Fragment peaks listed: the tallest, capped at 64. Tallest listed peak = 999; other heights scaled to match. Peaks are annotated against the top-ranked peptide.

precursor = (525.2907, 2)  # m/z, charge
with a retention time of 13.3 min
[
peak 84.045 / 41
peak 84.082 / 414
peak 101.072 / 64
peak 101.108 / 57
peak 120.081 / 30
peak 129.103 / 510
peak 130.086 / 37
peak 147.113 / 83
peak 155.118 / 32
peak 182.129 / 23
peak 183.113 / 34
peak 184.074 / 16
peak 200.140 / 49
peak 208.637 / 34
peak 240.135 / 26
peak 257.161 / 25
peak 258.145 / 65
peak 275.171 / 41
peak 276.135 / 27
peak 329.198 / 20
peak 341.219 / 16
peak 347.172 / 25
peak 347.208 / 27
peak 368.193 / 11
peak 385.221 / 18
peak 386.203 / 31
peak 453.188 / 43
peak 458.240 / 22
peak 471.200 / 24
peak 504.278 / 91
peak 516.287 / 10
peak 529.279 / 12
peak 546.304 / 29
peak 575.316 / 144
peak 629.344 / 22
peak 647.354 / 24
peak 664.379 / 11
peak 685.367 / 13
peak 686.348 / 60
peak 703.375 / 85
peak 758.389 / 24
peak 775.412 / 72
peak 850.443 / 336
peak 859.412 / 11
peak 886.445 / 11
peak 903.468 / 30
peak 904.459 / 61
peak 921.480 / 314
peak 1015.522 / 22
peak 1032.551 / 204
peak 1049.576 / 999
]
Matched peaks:
84.045,imm(Q-NH3)
84.082,imm(K-NH3)
101.072,imm(Q)
101.108,a1
120.081,imm(F)
129.103,y1-H2O
130.086,y1-NH3
147.113,y1
182.129,b2-H2O
183.113,b2-NH3
200.140,b2
257.161,y2-H2O
258.145,y2-NH3
275.171,y2
276.135,internal FQ
329.198,b3-H2O
347.172,internal AFQ
347.208,b3
385.221,y3-H2O
386.203,y3-NH3
458.240,b4-NH3
504.278,y4
516.287,prec-H2O^2+
529.279,b5-NH3
546.304,b5
575.316,y5
629.344,b6-H2O
647.354,b6
685.367,y6-H2O
686.348,y6-NH3
703.375,y6
758.389,b7-NH3
775.412,b7
850.443,y7
886.445,b8-NH3
903.468,b8
904.459,y8-NH3
921.480,y8
1049.576,prec
Ranked matches:
- KAFQATQQK - 99%
Mods: none; Molecular formula: C46H76N14O14; Theoretical neutral mass: 1048.5665 Da; Precursor mass error: +0.3 ppm; Cleavages seen: 8 of 8; Protein match: Histone-lysine N-methyltransferase SETD7 (SETD7, Q8WTS6); Species: Homo sapiens; Neutral mass: 1048.567 Da; Residues the ladder does not order: none

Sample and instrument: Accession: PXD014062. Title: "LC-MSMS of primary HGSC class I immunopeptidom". Sampled organism(s): Homo sapiens. Was there a digestion step? No, the peptides were measured without protease treatment. The instrument in this experiment was Q Exactive HF.